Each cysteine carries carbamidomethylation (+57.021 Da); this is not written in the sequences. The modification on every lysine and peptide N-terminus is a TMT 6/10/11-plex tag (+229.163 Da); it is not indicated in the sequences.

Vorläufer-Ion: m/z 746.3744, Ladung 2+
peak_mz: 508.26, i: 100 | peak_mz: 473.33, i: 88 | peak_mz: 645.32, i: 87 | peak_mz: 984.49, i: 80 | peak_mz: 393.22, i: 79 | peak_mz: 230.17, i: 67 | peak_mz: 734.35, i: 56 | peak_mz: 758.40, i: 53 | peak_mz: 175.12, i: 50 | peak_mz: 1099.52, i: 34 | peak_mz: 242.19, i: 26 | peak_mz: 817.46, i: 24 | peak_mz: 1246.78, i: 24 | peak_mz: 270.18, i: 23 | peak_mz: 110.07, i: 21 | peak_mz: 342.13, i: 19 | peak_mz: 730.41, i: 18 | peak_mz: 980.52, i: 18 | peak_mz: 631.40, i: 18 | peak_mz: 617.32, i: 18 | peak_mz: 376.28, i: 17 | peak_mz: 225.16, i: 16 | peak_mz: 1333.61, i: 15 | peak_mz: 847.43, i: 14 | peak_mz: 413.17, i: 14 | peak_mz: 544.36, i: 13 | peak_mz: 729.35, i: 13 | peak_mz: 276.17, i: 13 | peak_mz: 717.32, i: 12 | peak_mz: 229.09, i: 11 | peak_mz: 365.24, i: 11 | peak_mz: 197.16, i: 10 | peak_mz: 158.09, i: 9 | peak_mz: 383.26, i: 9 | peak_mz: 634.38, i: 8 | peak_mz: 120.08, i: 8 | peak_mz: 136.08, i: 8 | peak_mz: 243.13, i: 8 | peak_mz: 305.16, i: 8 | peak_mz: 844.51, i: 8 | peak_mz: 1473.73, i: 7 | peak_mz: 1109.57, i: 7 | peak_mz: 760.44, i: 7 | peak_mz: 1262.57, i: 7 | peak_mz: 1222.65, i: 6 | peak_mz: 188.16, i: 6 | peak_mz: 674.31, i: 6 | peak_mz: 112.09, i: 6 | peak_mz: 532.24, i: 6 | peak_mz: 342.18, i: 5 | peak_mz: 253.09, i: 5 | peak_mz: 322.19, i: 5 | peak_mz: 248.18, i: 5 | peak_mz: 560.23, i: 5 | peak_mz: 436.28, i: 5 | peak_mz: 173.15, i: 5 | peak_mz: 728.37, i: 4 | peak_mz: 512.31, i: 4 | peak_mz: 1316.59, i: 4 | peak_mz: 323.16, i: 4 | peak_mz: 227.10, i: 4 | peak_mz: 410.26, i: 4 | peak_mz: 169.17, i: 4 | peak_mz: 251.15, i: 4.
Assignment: YDHIPEDAFR - confident, 99%
Modified residues: only the fixed ones
Formula: C65[13C]4H99N16[15N]O20
Monoisotopic mass: 1490.7357 Da
Error: -1.0 ppm
Backbone bonds with an ion: 7 of 9
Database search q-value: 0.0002
Measured neutral mass: 1490.734 Da
Residues the ladder does not order: Y1-D2, P5-E6
Peak assignments: 110.07 H immonium; 112.09 R-NH3 immonium; 120.08 F immonium; 136.08 Y immonium; 158.09 y1-NH3; 175.12 y1; 227.10 PE internal; 230.17 tag ion; 251.15 HI internal; 253.09 DH internal; 305.16 y2-NH3; 322.19 y2; 342.13 PED internal; 365.24 a1; 393.22 y3; 413.17 PEDA internal; 508.26 b2; 560.23 PEDAF internal; 617.32 a3; 645.32 b3; 717.32 y6-NH3; 730.41 a4; 734.35 y6; 758.40 b4; 847.43 y7; 984.49 b6; 1099.52 b7

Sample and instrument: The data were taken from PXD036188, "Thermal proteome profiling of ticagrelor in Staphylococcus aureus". Sample from Staphylococcus aureus. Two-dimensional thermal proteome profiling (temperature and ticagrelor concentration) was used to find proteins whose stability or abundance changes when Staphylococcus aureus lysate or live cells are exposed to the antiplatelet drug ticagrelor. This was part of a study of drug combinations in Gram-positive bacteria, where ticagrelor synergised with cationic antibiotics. Sample details: tmt mix: ticagrelor doses and temperatures (2D thermal proteome profiling). Digestion protease: trypsin. Measurements were performed with Q Exactive as the instrument.